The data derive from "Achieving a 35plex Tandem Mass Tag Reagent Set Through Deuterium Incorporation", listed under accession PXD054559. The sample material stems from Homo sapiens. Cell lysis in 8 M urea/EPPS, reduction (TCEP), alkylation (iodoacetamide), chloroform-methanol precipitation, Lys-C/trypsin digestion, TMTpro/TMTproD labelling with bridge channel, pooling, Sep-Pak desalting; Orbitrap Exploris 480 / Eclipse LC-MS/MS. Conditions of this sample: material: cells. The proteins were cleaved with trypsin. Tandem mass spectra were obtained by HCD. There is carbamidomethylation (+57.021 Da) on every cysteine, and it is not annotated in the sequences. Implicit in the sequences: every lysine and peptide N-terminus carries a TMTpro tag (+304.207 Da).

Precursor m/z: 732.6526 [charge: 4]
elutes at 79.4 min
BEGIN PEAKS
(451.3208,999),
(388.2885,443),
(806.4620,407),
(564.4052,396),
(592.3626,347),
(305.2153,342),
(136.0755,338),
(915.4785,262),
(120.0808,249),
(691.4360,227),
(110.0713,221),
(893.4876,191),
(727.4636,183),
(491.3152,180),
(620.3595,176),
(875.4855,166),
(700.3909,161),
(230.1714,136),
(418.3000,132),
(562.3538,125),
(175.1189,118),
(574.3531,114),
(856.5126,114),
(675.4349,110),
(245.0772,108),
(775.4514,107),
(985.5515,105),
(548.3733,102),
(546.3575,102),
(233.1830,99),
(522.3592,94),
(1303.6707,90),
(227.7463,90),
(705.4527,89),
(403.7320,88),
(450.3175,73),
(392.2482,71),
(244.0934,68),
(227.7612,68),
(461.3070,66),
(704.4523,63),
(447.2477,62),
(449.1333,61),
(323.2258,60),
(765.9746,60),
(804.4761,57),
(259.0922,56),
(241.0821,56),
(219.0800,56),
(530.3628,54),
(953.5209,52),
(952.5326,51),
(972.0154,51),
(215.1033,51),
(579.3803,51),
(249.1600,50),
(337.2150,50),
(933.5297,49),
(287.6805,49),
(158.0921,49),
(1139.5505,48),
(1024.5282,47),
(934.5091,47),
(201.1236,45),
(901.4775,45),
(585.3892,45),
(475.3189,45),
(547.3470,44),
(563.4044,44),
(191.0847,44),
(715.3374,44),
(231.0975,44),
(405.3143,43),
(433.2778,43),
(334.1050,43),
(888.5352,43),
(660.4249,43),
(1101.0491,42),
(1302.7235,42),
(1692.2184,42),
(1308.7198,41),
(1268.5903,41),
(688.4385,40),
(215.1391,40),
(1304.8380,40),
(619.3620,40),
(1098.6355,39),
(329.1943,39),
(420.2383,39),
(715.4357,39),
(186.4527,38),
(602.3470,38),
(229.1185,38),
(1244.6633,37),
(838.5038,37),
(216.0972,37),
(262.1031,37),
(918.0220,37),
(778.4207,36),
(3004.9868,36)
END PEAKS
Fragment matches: y1 = 451.3208; y2 = 564.4052; y3 = 727.4636; y4 = 856.5126; y5 = 985.5515; y6 = 1098.6355; y7++ = 765.9746; y10++ = 952.5326; b1 = 392.2482; b2 = 491.3152; b3 = 592.3626; b4 = 691.4360; b5 = 806.4620; b6 = 893.4876; b7 = 1024.5282; b8 = 1139.5505; b9 = 1268.5903; b11++ = 915.4785; b12++ = 972.0154; b14++ = 1101.0491; y4-H2O = 838.5038; y4-NH3++ = 420.2383; b3-H2O = 574.3531; b6-H2O = 875.4855; internal-SM-CO = 191.0847; internal-VT = 201.1236; internal-VD = 215.1033; internal-SM = 219.0800; internal-EE-CO = 231.0975; internal-EE-H2O = 241.0821; internal-DE = 245.0772; internal-EE = 259.0922; internal-DSM = 334.1050; internal-DSMD = 449.1333; internal-EK = 562.3538; internal-EKI = 675.4349; internal-EEKI = 804.4761; imm(Y) = 136.0755; tag ion = 305.2153
Likeliest peptide: SVTVDSMDEEKIEEYLK
Match probability: 99%
Molecular formula: C110[13C]21H214N22[15N]6O43S | Monoisotopic mass: 2926.5667 Da | Mass error: +5.0 ppm | Share of listed intensity explained: 56% | Bond coverage: 16 of 16 | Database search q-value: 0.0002 | Source protein: Transcription initiation factor IIE subunit beta (GTF2E2, P29084) | Neutral mass: 2926.581 Da | Residues whose order the peaks leave open: none